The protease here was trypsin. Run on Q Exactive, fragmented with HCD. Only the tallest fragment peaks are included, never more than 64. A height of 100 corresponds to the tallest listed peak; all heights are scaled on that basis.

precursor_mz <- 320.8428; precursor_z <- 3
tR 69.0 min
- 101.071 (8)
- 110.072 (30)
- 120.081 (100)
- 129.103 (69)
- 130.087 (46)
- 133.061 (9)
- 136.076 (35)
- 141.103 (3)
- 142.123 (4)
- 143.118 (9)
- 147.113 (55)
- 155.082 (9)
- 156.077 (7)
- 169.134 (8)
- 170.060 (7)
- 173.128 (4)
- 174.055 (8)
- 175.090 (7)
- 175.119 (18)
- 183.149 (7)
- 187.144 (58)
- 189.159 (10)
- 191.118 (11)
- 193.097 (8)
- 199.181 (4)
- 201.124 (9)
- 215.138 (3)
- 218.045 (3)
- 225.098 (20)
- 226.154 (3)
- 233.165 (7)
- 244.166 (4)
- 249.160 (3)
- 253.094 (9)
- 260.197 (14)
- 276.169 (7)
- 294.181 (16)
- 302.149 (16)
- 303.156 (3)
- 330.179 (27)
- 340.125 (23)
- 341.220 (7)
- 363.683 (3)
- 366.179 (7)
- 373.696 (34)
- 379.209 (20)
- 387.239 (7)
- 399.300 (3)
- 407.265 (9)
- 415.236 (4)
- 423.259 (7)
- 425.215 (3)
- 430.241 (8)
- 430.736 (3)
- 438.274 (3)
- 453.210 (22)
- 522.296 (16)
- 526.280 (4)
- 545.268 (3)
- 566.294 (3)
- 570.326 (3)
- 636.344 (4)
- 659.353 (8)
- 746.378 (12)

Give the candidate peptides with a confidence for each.
TLSHDLFK
Confidence: 0.99

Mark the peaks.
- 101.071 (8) [?]
- 110.072 (30) [immonium H]
- 120.081 (100) [immonium F]
- 129.103 (69) [y1-18]
- 130.087 (46) [y1-17]
- 133.061 (9) [?]
- 136.076 (35) [?]
- 141.103 (3) [?]
- 142.123 (4) [?]
- 143.118 (9) [?]
- 147.113 (55) [y1]
- 155.082 (9) [?]
- 156.077 (7) [?]
- 169.134 (8) [?]
- 170.060 (7) [?]
- 173.128 (4) [int. LS-28]
- 174.055 (8) [?]
- 175.090 (7) [?]
- 175.119 (18) [?]
- 183.149 (7) [?]
- 187.144 (58) [a2]
- 189.159 (10) [?]
- 191.118 (11) [?]
- 193.097 (8) [?]
- 199.181 (4) [?]
- 201.124 (9) [int. LS]
- 215.138 (3) [b2]
- 218.045 (3) [?]
- 225.098 (20) [int. SH]
- 226.154 (3) [?]
- 233.165 (7) [?]
- 244.166 (4) [?]
- 249.160 (3) [?]
- 253.094 (9) [int. HD]
- 260.197 (14) [?]
- 276.169 (7) [y2-18]
- 294.181 (16) [y2]
- 302.149 (16) [?]
- 303.156 (3) [?]
- 330.179 (27) [y5^2]
- 340.125 (23) [int. SHD]
- 341.220 (7) [?]
- 363.683 (3) [?]
- 366.179 (7) [int. HDL]
- 373.696 (34) [y6^2]
- 379.209 (20) [?]
- 387.239 (7) [?]
- 399.300 (3) [?]
- 407.265 (9) [y3]
- 415.236 (4) [?]
- 423.259 (7) [?]
- 425.215 (3) [?]
- 430.241 (8) [y7^2]
- 430.736 (3) [?]
- 438.274 (3) [?]
- 453.210 (22) [int. LSHD]
- 522.296 (16) [y4]
- 526.280 (4) [?]
- 545.268 (3) [?]
- 566.294 (3) [?]
- 570.326 (3) [?]
- 636.344 (4) [?]
- 659.353 (8) [y5]
- 746.378 (12) [y6]